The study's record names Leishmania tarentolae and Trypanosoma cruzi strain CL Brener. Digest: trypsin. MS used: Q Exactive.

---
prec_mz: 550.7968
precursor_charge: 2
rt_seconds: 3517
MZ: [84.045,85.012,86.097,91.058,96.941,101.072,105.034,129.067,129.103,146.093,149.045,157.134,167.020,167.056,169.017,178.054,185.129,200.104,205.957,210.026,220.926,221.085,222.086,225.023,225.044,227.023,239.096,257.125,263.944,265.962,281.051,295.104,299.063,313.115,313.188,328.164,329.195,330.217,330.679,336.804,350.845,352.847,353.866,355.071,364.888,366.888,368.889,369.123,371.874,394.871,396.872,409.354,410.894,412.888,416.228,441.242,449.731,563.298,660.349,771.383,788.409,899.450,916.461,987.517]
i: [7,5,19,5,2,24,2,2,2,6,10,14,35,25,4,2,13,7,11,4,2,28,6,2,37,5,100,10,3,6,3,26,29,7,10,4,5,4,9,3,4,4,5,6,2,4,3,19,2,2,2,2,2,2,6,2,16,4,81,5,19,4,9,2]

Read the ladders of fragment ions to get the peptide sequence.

Neutral mass 1099.579 Da (precursor m/z 550.7968, 2+).

y ladder as read from the C-terminus, with water plus a proton (19.018) as the base:
y? 329.195: +310.177 = a stretch of undetermined residues
y? 416.228: +87.033 = S
y? 563.298: +147.070 = F
y? 660.349: +97.051 = P
y? 788.409: +128.060 = Q
y? 916.461: +128.052 = Q
y? 987.517: +71.056 = A
What is left from the last y ion to MH+: 113.07 = L/I

b series, read from the N-terminus, beginning at a proton (1.007):
b2 185.129: +184.122 = a gap that may be A + L/I (this step gives no order)
b3 313.188: +128.059 = Q
b4 441.242: +128.054 = Q

The steps fix LAQQPFS<310.177>, where a mass stands for residues that they leave open. L stands for leucine or isoleucine, which have the same mass.

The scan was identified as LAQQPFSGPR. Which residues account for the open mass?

Gap 310.177 -> GPR (310.175)
Total: 1099.577 Da calculated, 1099.579 Da from the precursor.

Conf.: 0.99
Ions assigned: {"y6": 660.349, "imm Q": 101.072, "imm L/I": 86.097, "y7": 788.409, "y8-H2O 2+": 449.731, "a2": 157.134, "b2": 185.129, "b3": 313.188, "y8": 916.461, "y6 2+": 330.679, "imm Q-NH3": 84.045, "y4": 416.228, "y3": 329.195, "y7-NH3": 771.383, "y5": 563.298, "internal AQQ": 328.164, "y8-NH3": 899.450, "y9": 987.517, "b4": 441.242}